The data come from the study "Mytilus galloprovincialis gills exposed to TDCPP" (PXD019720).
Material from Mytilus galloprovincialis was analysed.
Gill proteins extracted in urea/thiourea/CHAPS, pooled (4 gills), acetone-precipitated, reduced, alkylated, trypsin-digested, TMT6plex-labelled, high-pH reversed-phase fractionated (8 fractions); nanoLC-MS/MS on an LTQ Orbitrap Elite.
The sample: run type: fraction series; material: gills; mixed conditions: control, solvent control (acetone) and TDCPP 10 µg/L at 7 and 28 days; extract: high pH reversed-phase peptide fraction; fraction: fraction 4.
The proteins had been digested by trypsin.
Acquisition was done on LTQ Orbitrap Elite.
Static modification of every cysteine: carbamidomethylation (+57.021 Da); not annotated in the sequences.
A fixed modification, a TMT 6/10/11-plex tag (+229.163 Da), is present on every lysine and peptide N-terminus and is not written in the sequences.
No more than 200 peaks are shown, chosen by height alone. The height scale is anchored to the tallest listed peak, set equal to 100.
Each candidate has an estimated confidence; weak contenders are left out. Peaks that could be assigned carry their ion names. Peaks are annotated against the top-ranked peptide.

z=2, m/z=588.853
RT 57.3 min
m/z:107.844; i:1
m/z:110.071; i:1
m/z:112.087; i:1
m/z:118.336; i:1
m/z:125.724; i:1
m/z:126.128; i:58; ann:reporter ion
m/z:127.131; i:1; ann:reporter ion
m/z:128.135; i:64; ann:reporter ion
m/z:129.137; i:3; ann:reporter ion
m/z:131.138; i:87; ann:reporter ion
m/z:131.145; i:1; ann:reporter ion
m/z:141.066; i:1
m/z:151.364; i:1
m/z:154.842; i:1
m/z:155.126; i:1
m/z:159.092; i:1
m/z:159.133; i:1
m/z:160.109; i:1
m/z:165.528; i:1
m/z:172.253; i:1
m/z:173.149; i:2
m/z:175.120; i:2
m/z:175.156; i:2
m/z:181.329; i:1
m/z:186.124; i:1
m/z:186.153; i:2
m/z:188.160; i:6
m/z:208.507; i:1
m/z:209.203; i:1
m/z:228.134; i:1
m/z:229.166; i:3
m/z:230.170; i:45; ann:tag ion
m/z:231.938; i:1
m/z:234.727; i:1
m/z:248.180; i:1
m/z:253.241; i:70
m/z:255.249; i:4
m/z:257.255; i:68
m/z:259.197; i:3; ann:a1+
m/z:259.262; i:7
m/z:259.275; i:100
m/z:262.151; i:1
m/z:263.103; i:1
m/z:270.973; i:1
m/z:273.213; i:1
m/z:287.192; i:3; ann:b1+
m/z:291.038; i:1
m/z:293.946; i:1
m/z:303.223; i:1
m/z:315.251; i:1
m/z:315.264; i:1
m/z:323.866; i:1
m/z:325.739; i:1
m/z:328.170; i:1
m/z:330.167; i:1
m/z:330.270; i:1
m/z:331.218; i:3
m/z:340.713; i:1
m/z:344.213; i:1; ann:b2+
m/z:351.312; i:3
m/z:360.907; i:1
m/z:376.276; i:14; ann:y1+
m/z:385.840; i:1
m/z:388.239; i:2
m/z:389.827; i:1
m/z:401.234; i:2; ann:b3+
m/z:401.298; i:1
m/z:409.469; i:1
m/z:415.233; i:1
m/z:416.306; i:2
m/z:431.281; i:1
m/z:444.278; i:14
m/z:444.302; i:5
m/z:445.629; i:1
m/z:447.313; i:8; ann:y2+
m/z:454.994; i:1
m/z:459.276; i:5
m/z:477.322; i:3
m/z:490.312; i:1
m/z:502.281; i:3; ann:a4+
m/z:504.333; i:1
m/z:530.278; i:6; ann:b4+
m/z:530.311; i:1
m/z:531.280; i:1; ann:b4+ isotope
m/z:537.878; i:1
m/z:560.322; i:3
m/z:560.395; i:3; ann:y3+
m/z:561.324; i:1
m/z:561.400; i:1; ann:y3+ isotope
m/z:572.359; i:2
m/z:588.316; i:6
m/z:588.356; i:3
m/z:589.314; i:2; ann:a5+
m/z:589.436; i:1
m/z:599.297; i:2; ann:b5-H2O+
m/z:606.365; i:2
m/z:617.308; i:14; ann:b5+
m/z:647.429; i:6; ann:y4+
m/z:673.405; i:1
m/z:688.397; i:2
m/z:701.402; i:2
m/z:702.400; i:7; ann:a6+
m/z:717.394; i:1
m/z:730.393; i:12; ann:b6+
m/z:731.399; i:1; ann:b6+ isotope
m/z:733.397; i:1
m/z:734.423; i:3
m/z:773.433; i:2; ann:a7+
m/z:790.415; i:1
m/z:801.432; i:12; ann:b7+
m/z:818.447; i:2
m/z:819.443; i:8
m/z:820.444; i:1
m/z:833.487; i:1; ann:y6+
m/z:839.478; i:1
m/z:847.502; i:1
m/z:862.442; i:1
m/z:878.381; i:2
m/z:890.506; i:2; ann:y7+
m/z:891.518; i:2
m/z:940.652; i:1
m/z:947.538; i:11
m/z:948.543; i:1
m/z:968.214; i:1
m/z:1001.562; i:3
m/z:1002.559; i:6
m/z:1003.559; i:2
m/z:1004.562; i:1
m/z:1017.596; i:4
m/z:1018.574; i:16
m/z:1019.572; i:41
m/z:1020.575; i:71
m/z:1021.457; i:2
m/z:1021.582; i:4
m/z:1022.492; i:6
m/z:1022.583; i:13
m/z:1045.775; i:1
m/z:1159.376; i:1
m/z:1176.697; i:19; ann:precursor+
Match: GGGESLAK
Estimated confidence: 90%
Next best: nothing close
Modifications: only the fixed ones | Chemical formula: C45[13C]8H91N11[15N]2O16 | Monoisotopic mass: 1175.6916 Da | Explained intensity: 40% | Backbone bonds with an ion: 7 of 7 | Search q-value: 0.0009 | Measured neutral mass: 1175.691 Da